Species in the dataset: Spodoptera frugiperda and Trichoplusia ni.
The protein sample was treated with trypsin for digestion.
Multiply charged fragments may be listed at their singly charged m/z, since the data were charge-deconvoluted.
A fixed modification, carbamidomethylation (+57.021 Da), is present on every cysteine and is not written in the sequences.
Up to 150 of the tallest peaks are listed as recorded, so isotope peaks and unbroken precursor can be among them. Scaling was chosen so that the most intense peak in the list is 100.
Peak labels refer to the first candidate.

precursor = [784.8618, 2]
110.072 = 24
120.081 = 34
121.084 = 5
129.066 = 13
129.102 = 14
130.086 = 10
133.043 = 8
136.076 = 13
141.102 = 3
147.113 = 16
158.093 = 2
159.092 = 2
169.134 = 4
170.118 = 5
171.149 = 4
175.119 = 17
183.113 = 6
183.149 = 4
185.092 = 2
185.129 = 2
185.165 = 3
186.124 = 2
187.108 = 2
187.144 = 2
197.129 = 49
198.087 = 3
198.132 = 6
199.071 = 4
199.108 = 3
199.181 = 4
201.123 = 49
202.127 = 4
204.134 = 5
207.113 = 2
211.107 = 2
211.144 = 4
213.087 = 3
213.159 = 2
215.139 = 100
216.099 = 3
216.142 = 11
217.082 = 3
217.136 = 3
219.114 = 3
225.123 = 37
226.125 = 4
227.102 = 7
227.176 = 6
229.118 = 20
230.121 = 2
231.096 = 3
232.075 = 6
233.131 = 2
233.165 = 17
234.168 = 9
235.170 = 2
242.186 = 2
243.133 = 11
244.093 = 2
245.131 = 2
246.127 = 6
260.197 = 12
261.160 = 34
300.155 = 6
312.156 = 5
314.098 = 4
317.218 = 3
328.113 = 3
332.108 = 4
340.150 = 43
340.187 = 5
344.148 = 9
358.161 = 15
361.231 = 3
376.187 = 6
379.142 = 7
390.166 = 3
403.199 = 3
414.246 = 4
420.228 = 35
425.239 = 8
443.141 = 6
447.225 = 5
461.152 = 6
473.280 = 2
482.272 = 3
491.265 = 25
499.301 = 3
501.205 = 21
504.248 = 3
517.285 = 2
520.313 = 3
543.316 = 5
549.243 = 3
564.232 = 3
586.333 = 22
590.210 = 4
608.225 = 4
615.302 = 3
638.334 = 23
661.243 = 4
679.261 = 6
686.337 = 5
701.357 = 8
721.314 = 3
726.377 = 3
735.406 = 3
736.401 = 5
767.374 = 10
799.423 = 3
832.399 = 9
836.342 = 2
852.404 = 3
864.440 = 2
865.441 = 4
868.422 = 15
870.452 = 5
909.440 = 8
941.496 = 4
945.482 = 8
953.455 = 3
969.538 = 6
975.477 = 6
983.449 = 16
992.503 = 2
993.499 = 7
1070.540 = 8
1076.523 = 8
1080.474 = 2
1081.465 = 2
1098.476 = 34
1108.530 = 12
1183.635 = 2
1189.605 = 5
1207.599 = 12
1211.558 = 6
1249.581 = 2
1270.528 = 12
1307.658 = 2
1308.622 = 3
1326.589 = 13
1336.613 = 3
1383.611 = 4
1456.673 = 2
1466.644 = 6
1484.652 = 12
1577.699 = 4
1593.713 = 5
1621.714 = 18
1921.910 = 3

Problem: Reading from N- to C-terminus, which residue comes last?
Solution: K = lysine.

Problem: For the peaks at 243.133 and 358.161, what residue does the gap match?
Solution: Spacing 115.028 -> aspartate (D), residue mass 115.027.

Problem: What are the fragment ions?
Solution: immonium F = 120.081, immonium F isotope = 121.084, y1-H2O = 129.102, y1-NH3 = 130.086, immonium C(cam) = 133.043, y1 = 147.113, a2 = 215.139, a2 isotope = 216.142, b2-H2O = 225.123, b2-H2O isotope = 226.125, y2-H2O = 242.186, b2 = 243.133, y2 = 260.197, int(DDT-H2O) = 314.098, int(DDT) = 332.108, b3-H2O = 340.150, b3 = 358.161, int(FAC) = 379.142, y3-NH3 = 403.199, y3 = 420.228, int(DDTE) = 461.152, y4 = 491.265, y5 = 638.334, y6 = 767.374, y7 = 868.422, y8 = 983.449, y9-H2O = 1080.474, y9 = 1098.476, y10 = 1211.558, y11 = 1326.589

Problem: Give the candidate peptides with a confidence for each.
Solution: EIDIDDTEFACLK (0.99)